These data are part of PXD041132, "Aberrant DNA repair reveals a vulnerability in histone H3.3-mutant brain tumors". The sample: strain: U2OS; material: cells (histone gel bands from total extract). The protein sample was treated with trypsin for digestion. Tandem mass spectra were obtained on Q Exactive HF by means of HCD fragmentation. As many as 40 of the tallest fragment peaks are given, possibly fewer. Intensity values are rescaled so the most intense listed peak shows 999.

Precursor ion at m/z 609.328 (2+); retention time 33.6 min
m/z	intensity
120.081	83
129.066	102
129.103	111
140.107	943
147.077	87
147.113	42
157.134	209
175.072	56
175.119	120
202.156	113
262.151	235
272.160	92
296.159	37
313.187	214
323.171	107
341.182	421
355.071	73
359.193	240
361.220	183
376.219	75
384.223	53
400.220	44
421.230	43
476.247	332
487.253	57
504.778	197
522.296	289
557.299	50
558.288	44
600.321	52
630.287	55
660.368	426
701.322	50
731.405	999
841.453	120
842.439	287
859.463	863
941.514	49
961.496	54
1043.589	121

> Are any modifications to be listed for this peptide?
Yes. Mods: propionylation on K3 and propionylation on K6.

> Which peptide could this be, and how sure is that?
1) SSK[Propionyl]QAK[Propionyl]DVSR, highly likely, 90%

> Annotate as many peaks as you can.
mz,ion
147.077,a2
175.072,b2
175.119,y1
262.151,y2
272.160,int SK[Propionyl]
313.187,int K[Propionyl]Q
341.182,b3-18
359.193,b3
361.220,y3
384.223,int K[Propionyl]QA
400.220,int SK[Propionyl]Q
421.230,y7-18^2+
476.247,y4
487.253,b4
522.296,y8^2+
557.299,y9-17^2+
558.288,b5
600.321,p-18^2+
660.368,y5
731.405,y6
841.453,y7-18
842.439,y7-17
859.463,y7
1043.589,y8

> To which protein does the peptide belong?
Clathrin light chain A (CLTA, P09496), residues 224 to 233.